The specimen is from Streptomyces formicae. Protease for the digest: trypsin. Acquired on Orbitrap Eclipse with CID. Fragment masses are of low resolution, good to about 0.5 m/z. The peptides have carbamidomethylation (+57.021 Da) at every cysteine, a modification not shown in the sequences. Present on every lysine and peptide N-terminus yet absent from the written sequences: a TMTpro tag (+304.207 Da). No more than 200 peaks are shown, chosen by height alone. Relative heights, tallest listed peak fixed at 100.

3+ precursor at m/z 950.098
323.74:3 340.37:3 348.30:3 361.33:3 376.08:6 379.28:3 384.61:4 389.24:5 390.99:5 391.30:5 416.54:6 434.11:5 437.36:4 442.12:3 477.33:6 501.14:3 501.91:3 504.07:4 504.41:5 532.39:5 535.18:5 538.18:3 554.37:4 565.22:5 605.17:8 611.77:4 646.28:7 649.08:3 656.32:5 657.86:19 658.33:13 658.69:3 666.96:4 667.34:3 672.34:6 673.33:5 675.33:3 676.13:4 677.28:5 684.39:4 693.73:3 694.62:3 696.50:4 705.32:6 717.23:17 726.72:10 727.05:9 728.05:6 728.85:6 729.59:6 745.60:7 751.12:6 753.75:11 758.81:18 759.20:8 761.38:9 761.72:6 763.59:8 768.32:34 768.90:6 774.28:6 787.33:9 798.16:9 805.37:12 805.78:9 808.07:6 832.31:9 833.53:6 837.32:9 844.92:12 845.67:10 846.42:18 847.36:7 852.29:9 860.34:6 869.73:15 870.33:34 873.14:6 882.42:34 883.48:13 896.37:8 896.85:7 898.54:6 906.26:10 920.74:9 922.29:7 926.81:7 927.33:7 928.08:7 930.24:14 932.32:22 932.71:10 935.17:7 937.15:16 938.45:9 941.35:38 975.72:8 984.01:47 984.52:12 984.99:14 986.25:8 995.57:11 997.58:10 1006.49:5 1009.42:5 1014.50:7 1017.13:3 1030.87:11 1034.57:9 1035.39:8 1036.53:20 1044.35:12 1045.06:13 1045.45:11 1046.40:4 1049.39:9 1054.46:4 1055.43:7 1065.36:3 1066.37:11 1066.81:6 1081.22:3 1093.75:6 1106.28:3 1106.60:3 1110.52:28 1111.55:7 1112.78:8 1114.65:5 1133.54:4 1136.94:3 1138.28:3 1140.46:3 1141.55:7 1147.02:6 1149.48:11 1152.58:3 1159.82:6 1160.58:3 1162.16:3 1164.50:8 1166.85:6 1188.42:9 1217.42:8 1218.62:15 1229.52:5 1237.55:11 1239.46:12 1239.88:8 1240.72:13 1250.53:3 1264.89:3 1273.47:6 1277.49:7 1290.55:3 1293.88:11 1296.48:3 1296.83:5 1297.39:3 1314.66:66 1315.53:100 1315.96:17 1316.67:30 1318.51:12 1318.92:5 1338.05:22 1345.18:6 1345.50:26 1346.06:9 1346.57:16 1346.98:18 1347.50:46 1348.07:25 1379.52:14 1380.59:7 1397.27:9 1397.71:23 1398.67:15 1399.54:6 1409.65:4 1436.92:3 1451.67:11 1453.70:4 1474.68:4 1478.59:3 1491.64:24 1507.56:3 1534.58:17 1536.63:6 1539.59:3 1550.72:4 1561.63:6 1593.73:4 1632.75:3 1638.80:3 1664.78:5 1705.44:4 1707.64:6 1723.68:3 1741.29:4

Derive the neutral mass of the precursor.
Evaluating 3 × (m/z − 1.00728) gives 2847.272 Da.

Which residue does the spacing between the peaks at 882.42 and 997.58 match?
The residue matching the gap of 115.16 is aspartate (D), residue mass 115.03.

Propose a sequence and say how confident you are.
AVGNDAYDEGTHPGYDWGTYAER
Match probability: 99%

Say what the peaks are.
538.18  y4
882.42  y7
997.58  y8
1314.66  y11
657.86  y11^2
1451.67  y12
805.37  y14^2
870.33  y15^2
1044.35  y18^2
532.39  b3
761.38  b5
995.57  b7
1110.52  b8
1239.46  b9
1397.71  b11
768.32  b12^2
844.92  b14^2
984.01  b16^2
348.30  a1
883.48  y7 iso1
1111.55  b8 iso1
1398.67  b11 iso1